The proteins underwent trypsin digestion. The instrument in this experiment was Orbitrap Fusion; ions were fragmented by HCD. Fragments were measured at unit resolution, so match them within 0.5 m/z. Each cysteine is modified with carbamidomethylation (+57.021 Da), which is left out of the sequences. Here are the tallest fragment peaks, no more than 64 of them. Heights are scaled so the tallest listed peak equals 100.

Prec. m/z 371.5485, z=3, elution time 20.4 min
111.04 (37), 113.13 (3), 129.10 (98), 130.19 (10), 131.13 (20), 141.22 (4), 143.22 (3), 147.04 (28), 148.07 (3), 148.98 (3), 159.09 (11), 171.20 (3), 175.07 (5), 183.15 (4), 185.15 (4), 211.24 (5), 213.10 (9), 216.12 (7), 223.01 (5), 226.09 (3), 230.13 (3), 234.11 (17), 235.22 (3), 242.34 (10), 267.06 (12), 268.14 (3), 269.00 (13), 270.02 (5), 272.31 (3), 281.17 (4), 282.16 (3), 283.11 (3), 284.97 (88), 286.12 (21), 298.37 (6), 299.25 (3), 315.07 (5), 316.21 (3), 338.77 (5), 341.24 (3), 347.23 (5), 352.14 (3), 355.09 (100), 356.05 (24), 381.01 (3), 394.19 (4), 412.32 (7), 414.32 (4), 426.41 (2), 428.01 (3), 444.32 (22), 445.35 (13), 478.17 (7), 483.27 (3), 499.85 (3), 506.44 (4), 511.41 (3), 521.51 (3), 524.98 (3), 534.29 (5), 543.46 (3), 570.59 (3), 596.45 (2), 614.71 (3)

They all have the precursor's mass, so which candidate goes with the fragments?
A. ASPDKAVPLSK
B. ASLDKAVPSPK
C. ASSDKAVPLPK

The answer is A.

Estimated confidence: confident
Explained peaks:
129.10: y_1-H2O+
131.13: a_2+
147.04: y_1+
159.09: b_2+
234.11: y_2+
347.23: y_3+
444.32: y_4+
543.46: y_5+